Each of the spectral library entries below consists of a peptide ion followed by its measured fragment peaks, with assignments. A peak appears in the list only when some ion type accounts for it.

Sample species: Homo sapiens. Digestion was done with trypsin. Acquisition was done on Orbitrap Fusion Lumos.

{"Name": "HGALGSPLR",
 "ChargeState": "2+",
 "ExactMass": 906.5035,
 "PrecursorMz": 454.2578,
 "peakList": {"110.071": [899, "H immonium"], "158.092": [27, "y1-NH3"], "167.092": [53, "a2"], "175.118": [232, "y1"], "183.149": [27, "int PL-CO"], "195.087": [357, "b2"], "211.144": [30, "int PL"], "248.114": [119, "b3-H2O"], "266.124": [151, "b3"], "271.176": [23, "y2-NH3"], "368.229": [80, "y3-NH3"], "379.208": [89, "b4"], "385.254": [37, "y3"], "436.226": [30, "b5"], "445.252": [97, "precursor-H2O++"], "445.749": [68, "precursor-NH3++"], "472.290": [32, "y4"], "505.251": [33, "b6-H2O"], "523.264": [64, "b6"], "529.310": [193, "y5"], "642.394": [208, "y6"], "713.431": [353, "y7"], "752.435": [24, "y8-H2O"], "770.451": [999, "y8"]}}
Confidence: 99%